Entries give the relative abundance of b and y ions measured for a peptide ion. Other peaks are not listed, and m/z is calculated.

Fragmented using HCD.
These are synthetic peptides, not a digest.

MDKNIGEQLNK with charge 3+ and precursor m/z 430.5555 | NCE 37
m=147.1128 h=52 [y(1)]; m=247.0747 h=10 [b(2)]; m=261.1557 h=100 [y(2)];
m=374.2398 h=43 [y(3)]; m=375.1697 h=10 [b(3)]; m=394.6840 h=2 [b(7)^2];
m=489.2126 h=42 [b(4)]; m=502.2984 h=20 [y(4)]; m=522.2958 h=2 [y(9)^2];
m=602.2966 h=4 [b(5)]; m=631.3409 h=16 [y(5)]; m=688.3624 h=46 [y(6)];
m=801.4465 h=16 [y(7)]; m=915.4894 h=12 [y(8)]

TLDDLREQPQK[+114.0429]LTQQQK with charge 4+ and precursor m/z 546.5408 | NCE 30
m=147.1128 h=22 [y(1)]; m=215.1390 h=48 [b(2)]; m=275.1714 h=12 [y(2)];
m=330.1660 h=4 [b(3)]; m=403.2299 h=8 [y(3)]; m=445.1929 h=3 [b(4)];
m=494.2827 h=9 [y(7)^2]; m=531.2885 h=20 [y(4)]; m=580.3235 h=21 [y(13)^3];
m=606.8384 h=61 [y(9)^2]; m=618.6658 h=6 [y(14)^3]; m=632.3362 h=100 [y(5)];
m=636.9973 h=4 [b(15)^3]; m=657.0081 h=81 [y(15)^3]; m=694.7028 h=22 [y(16)^3];
m=719.8679 h=5 [b(11)^2]; m=745.4203 h=68 [y(6)]; m=813.4395 h=7 [y(12)^2];
m=869.9816 h=5 [y(13)^2]; m=927.4951 h=7 [y(14)^2]; m=971.4792 h=8 [b(8)];
m=985.0085 h=6 [y(15)^2]; m=987.5582 h=23 [y(7)]

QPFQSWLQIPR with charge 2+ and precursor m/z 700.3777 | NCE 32
m=175.1190 h=13 [y(1)]; m=226.1186 h=3 [b(2)]; m=272.1717 h=100 [y(2)];
m=373.1870 h=26 [b(3)]; m=385.2558 h=32 [y(3)]; m=501.2456 h=2 [b(4)];
m=513.3143 h=41 [y(4)]; m=626.3984 h=61 [y(5)]; m=636.3484 h=4 [y(10)^2];
m=812.4777 h=59 [y(6)]; m=899.5098 h=96 [y(7)]; m=1027.5684 h=26 [y(8)];
m=1174.6367 h=54 [y(9)]; m=1225.6365 h=2 [b(10)]; m=1271.6896 h=2 [y(10)]

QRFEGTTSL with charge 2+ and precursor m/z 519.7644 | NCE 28
m=132.1019 h=39 [y(1)]; m=219.1339 h=100 [y(2)]; m=285.1670 h=6 [b(2)];
m=309.6534 h=1 [b(5)^2]; m=320.1816 h=10 [y(3)]; m=360.1772 h=6 [b(6)^2];
m=410.7010 h=4 [b(7)^2]; m=432.2354 h=2 [b(3)]; m=454.2170 h=3 [b(8)^2];
m=478.2508 h=1 [y(5)]; m=561.2780 h=16 [b(4)]; m=618.2994 h=12 [b(5)];
m=719.3471 h=36 [b(6)]; m=820.3948 h=55 [b(7)]; m=907.4268 h=30 [b(8)]

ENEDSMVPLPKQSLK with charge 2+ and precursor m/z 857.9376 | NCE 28
m=147.1128 h=3 [y(1)]; m=244.0928 h=4 [b(2)]; m=347.2289 h=1 [y(3)];
m=373.1354 h=3 [b(3)]; m=455.7896 h=2 [y(8)^2]; m=475.2875 h=3 [y(4)];
m=488.1623 h=3 [b(4)]; m=575.1943 h=4 [b(5)]; m=614.3601 h=3 [y(11)^2];
m=671.8736 h=2 [y(12)^2]; m=700.4352 h=26 [y(6)]; m=706.2349 h=8 [b(6)];
m=736.3949 h=2 [y(13)^2]; m=793.4163 h=3 [y(14)^2]; m=805.3033 h=8 [b(7)];
m=813.5193 h=3 [y(7)]; m=910.5720 h=100 [y(8)]; m=1009.6404 h=16 [y(9)];
m=1015.4401 h=2 [b(9)]; m=1140.6809 h=5 [y(10)]; m=1227.7130 h=7 [y(11)];
m=1342.7399 h=4 [y(12)]; m=1471.7825 h=2 [y(13)]; m=1568.7625 h=1 [b(14)]

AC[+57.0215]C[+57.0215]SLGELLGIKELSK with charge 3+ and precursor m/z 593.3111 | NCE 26
m=147.1128 h=2 [y(1)]; m=232.0750 h=23 [b(2)]; m=234.1448 h=2 [y(2)];
m=387.7396 h=1 [y(7)^2]; m=392.1057 h=4 [b(3)]; m=444.2816 h=2 [y(8)^2];
m=476.2715 h=1 [y(4)]; m=500.8237 h=2 [y(9)^2]; m=593.8557 h=18 [y(11)^2];
m=604.3665 h=2 [y(5)]; m=650.3978 h=8 [y(12)^2]; m=693.9138 h=30 [y(13)^2];
m=717.4505 h=1 [y(6)]; m=773.9291 h=100 [y(14)^2]; m=778.2858 h=2 [b(7)];
m=853.9444 h=4 [y(15)^2]; m=887.5560 h=4 [y(8)]; m=891.3699 h=1 [b(8)];
m=1000.6401 h=2 [y(9)]; m=1186.7042 h=2 [y(11)]

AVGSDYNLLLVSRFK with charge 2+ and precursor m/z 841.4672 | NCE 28
m=147.1128 h=6 [y(1)]; m=171.1128 h=26 [b(2)]; m=228.1343 h=11 [b(3)];
m=294.1812 h=8 [y(2)]; m=315.1663 h=5 [b(4)]; m=430.1932 h=16 [b(5)];
m=450.2823 h=11 [y(3)]; m=537.3143 h=61 [y(4)]; m=545.3426 h=2 [y(9)^2];
m=593.2566 h=7 [b(6)]; m=626.8743 h=21 [y(10)^2]; m=636.3828 h=58 [y(5)];
m=684.3877 h=9 [y(11)^2]; m=694.8802 h=2 [b(13)^2]; m=707.2995 h=8 [b(7)];
m=727.9037 h=14 [y(12)^2]; m=749.4669 h=67 [y(6)]; m=756.4145 h=100 [y(13)^2];
m=805.9487 h=23 [y(14)^2]; m=820.3835 h=20 [b(8)]; m=862.5509 h=66 [y(7)];
m=933.4677 h=12 [b(9)]; m=975.6349 h=25 [y(8)]; m=1046.5516 h=7 [b(10)];
m=1089.6779 h=34 [y(9)]; m=1145.6201 h=5 [b(11)]; m=1252.7412 h=22 [y(10)];
m=1367.7682 h=13 [y(11)]; m=1388.7533 h=4 [b(13)]; m=1454.8002 h=3 [y(12)];
m=1511.8217 h=27 [y(13)]; m=1535.8217 h=2 [b(14)]

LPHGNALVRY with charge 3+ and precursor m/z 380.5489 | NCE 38
m=174.6051 h=1 [b(3)^2]; m=182.0812 h=3 [y(1)]; m=211.1441 h=2 [b(2)];
m=260.1373 h=1 [b(5)^2]; m=338.1823 h=25 [y(2)]; m=348.2030 h=6 [b(3)];
m=405.2245 h=4 [b(4)]; m=437.2507 h=100 [y(3)]; m=465.2512 h=25 [y(8)^2];
m=519.2674 h=8 [b(5)]; m=550.3348 h=22 [y(4)]; m=590.3045 h=10 [b(6)];
m=621.3719 h=8 [y(5)]; m=735.4148 h=8 [y(6)]; m=792.4363 h=42 [y(7)];
m=929.4952 h=5 [y(8)]

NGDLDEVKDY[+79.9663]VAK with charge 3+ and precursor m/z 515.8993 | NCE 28
m=147.1128 h=30 [y(1)]; m=172.0717 h=12 [b(2)]; m=218.1499 h=11 [y(2)];
m=317.2183 h=10 [y(3)]; m=402.1886 h=29 [y(6)^2]; m=451.7228 h=37 [y(7)^2];
m=516.2441 h=65 [y(8)^2]; m=560.2480 h=22 [y(4)]; m=573.7576 h=92 [y(9)^2];
m=630.2996 h=100 [y(10)^2]; m=675.2750 h=22 [y(5)]; m=687.8130 h=26 [y(11)^2];
m=716.3238 h=89 [y(12)^2]; m=803.3699 h=18 [y(6)]; m=902.4383 h=12 [y(7)]

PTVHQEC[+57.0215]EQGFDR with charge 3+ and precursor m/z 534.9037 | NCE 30
m=175.1190 h=20 [y(1)]; m=199.1077 h=13 [b(2)]; m=282.1505 h=15 [b(5)^2];
m=290.1459 h=9 [y(2)]; m=298.1761 h=2 [b(3)]; m=311.6508 h=2 [y(5)^2];
m=346.6718 h=26 [b(6)^2]; m=426.6871 h=25 [b(7)^2]; m=435.2350 h=16 [b(4)];
m=437.2143 h=12 [y(3)]; m=456.1874 h=4 [y(7)^2]; m=491.2084 h=25 [b(8)^2];
m=494.2358 h=100 [y(4)]; m=555.2377 h=12 [b(9)^2]; m=563.2936 h=7 [b(5)];
m=583.7484 h=3 [b(10)^2]; m=584.7380 h=2 [y(9)^2]; m=622.2944 h=46 [y(5)];
m=653.2675 h=33 [y(10)^2]; m=692.3362 h=18 [b(6)]; m=702.8017 h=13 [y(11)^2];
m=751.3369 h=27 [y(6)]; m=753.3255 h=33 [y(12)^2]; m=852.3669 h=10 [b(7)];
m=911.3676 h=23 [y(7)]; m=981.4095 h=15 [b(8)]; m=1040.4102 h=12 [y(8)];
m=1168.4688 h=10 [y(9)]

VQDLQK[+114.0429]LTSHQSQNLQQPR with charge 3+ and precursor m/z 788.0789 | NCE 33
m=175.1190 h=16 [y(1)]; m=228.1343 h=60 [b(2)]; m=272.1717 h=47 [y(2)];
m=343.1612 h=67 [b(3)]; m=400.2303 h=21 [y(3)]; m=528.2889 h=28 [y(4)];
m=618.3156 h=30 [y(10)^2]; m=641.3729 h=21 [y(5)]; m=661.8316 h=17 [y(11)^2];
m=712.3555 h=19 [y(12)^2]; m=755.4158 h=42 [y(6)]; m=768.8975 h=28 [y(13)^2];
m=883.4744 h=34 [y(7)]; m=889.9664 h=55 [y(14)^2]; m=953.9957 h=27 [y(15)^2];
m=970.5065 h=100 [y(8)]; m=1010.5378 h=36 [y(16)^2]; m=1068.0513 h=78 [y(17)^2];
m=1098.5651 h=58 [y(9)]; m=1235.6239 h=30 [y(10)]; m=1322.6560 h=26 [y(11)];
m=1423.7036 h=43 [y(12)]; m=1536.7877 h=21 [y(13)]

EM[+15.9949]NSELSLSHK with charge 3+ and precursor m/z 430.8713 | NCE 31
m=147.1128 h=9 [y(1)]; m=242.6475 h=6 [y(4)^2]; m=277.0853 h=8 [b(2)];
m=284.1717 h=19 [y(2)]; m=286.1635 h=13 [y(5)^2]; m=342.7056 h=10 [y(6)^2];
m=371.2037 h=45 [y(3)]; m=391.1282 h=2 [b(3)]; m=450.7429 h=13 [y(8)^2];
m=478.1602 h=8 [b(4)]; m=484.2878 h=37 [y(4)]; m=507.7644 h=7 [y(9)^2];
m=571.3198 h=100 [y(5)]; m=607.2028 h=12 [b(5)]; m=684.4039 h=27 [y(6)];
m=813.4465 h=7 [y(7)]; m=900.4785 h=2 [y(8)]